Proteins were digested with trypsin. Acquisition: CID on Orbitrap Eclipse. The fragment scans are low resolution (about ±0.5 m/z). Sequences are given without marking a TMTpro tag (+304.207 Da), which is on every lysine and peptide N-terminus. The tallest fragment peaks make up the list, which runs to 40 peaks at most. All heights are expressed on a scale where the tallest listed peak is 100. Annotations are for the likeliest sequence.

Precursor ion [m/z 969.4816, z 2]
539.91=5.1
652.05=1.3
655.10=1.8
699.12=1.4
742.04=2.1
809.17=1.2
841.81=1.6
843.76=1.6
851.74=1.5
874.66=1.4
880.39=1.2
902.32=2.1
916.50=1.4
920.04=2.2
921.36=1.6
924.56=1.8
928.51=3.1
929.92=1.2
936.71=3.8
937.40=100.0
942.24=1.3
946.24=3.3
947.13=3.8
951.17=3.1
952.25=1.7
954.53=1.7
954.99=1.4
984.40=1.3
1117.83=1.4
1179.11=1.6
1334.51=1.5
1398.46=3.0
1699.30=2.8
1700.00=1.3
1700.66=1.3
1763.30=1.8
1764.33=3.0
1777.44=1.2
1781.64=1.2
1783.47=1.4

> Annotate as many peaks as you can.
y4 539.91 | y6 742.04 | y8-NH3 937.40 | b10 1398.46

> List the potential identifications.
1. SLM(ox)QGFIVSDYSDR (almost certain)

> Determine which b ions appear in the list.
b10.

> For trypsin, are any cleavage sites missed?
Missed cleavages: none.

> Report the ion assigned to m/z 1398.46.
For m/z 1398.46, the assignment is b10: the first 10 residues (SLMQGFIVSD), charge 1+.

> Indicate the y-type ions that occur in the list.
y4 and y6.